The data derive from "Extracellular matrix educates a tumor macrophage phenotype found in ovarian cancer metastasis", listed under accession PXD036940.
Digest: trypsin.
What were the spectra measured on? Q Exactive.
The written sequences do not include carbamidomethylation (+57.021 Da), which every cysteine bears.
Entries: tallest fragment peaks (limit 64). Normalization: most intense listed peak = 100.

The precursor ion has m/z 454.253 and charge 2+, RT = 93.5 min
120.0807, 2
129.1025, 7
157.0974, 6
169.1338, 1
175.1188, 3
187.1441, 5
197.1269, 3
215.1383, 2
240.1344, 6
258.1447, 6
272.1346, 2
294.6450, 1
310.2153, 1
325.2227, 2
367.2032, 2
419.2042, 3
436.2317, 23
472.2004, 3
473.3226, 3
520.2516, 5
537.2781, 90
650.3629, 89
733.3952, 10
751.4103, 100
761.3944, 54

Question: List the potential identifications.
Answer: (+43.01)-LTLTFNR
Confidence: 0.90
Competing matches: none

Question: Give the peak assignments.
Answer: {"y1": 175.12, "y3": 436.23, "y4": 537.28, "y5": 650.36, "y6": 751.41, "b1": 157.10, "b2": 258.14, "b6": 733.40, "y2-NH3": 272.13, "y3-NH3": 419.20, "y4-NH3": 520.25, "y6-H2O++": 367.20, "b2-H2O": 240.13, "a1": 129.10, "internal TL-CO": 187.14, "internal TL-H2O": 197.13, "internal TL": 215.14, "F immonium": 120.08}

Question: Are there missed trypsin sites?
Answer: Missed cleavages: none.

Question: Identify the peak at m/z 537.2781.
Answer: m/z 537.2781 corresponds to y4, i.e. the last 4 residues (TFNR), charge 1+.

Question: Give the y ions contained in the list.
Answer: y1, y3, y4, y5 and y6.